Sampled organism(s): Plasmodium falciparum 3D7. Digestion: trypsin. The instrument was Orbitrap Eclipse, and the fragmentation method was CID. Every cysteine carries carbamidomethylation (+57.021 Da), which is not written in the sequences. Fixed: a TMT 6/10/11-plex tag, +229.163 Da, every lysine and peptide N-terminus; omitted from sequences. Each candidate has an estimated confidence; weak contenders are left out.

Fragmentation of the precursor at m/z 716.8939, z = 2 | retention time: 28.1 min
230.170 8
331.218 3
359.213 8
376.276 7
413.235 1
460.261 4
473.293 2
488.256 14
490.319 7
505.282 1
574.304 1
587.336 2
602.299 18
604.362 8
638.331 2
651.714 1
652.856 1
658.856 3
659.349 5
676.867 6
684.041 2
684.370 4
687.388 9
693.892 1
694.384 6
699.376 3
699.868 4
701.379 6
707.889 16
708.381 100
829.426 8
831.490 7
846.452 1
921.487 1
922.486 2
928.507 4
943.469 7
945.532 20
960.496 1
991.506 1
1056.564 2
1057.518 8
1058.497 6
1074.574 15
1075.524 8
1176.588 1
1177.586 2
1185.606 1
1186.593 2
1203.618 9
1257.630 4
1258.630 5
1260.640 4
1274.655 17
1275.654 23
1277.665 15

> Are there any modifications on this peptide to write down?
No, there is none to report.

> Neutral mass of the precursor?
Taking the proton mass 1.00728 off the m/z and then multiplying by 2 gives 1431.773 Da.

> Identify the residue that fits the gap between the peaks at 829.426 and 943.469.
The peaks are 114.043 apart, matching asparagine (N) with residue mass 114.043.

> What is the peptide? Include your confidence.
EENINNNK [almost certain, 99%]

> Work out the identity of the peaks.
376.276 is y1 | 490.319 is y2 | 604.362 is y3 | 831.490 is y5 | 945.532 is y6 | 1074.574 is y7 | 359.213 is b1 | 488.256 is b2 | 602.299 is b3 | 829.426 is b5 | 943.469 is b6 | 1057.518 is b7 | 473.293 is y2-NH3 | 587.336 is y3-NH3 | 701.379 is y4-NH3 | 928.507 is y6-NH3 | 1056.564 is y7-H2O | 331.218 is a1 | 460.261 is a2 | 574.304 is a3 | 707.889 is parent-H2O++ | 708.381 is parent-NH3++ | 230.170 is cleaved tag

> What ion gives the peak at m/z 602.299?
What appears at m/z 602.299 is b3, namely the first 3 residues (EEN), charge 1+.